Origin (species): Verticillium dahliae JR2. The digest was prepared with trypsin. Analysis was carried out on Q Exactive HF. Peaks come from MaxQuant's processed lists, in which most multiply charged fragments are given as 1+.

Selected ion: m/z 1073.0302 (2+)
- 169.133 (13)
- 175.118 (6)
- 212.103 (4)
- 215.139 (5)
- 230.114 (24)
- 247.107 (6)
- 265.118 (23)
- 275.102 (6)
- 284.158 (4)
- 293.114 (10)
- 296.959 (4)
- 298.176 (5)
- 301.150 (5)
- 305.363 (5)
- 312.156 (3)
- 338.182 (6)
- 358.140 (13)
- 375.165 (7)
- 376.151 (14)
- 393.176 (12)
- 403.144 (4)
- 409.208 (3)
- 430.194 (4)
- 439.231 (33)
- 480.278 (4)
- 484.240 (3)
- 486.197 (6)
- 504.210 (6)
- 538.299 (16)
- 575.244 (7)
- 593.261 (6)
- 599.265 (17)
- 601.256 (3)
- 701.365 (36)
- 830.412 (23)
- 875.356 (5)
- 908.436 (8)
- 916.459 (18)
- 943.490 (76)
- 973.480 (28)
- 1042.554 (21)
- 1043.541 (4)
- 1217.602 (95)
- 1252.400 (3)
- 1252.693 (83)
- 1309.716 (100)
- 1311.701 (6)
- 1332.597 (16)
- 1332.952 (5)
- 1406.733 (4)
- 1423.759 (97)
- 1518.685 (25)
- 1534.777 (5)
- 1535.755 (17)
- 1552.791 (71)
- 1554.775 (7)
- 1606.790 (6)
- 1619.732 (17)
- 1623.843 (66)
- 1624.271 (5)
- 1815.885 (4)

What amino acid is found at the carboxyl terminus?
Arginine, i.e. R.

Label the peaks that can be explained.
m/z 175.12: y1 +R
m/z 338.18: y2 +Y
m/z 439.23: y3 +T
m/z 538.30: y4 +V
m/z 701.37: y5 +Y
m/z 830.41: y6 +E
m/z 943.49: y7 +L
m/z 1042.55: y8 +V
m/z 1252.69: y10 +PL
m/z 1309.72: y11 +G
m/z 1423.76: y12 +N
m/z 1552.79: y13 +E
m/z 1623.84: y14 +A
m/z 293.11: b2 +EY
m/z 593.26: b5 +TQA
m/z 1406.73: y12-NH3
m/z 1534.78: y13-H2O
m/z 1535.76: y13-NH3
m/z 275.10: b2-H2O
m/z 376.15: b3-H2O
m/z 504.21: b4-H2O
m/z 575.24: b5-H2O
m/z 875.36: b8-H2O
m/z 265.12: a2
m/z 212.10: internal TQ-H2O
m/z 230.11: internal TQ
m/z 301.15: internal TQA
m/z 375.17: internal YTQ-H2O
m/z 393.18: internal YTQ
m/z 430.19: internal TQAE

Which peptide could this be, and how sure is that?
EYTQAENGPLVLEYVTYR
Confidence: secure

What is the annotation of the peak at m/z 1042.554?
Identity of m/z 1042.554: y8 - the last 8 residues (VLEYVTYR), charge 1+.